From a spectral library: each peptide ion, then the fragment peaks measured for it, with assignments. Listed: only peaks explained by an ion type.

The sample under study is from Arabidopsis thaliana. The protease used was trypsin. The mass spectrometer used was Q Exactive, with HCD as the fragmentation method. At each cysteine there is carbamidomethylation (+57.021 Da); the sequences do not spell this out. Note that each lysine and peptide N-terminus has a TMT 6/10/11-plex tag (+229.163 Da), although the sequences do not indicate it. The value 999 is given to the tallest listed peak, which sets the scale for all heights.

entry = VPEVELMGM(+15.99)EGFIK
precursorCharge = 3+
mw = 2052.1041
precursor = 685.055
#mass/charge	I	Ion
120.082	435	F immonium
205.068	142	GM(+15.99) internal
227.107	87	PE internal
229.122	68	EV internal
230.173	654	whole tag
277.090	90	M(+15.99)E internal
301.249	161	a(1)
302.161	41	LMG internal
329.242	394	b(1)
334.111	71	GM(+15.99)E internal
376.280	935	y(1)
455.221	52	PEVE internal
489.367	540	y(2)
555.341	288	b(3)
636.437	201	y(3)
654.410	334	b(4)
693.461	522	y(4)
755.469	87	a(5)
783.455	999	b(5)
804.489	45	y(5)-H2O
822.503	205	y(5)
868.543	82	a(6)
896.535	414	b(6)
962.570	134	y(7)-CH4SO
1084.612	97	b(8)
END
Reliability: 95%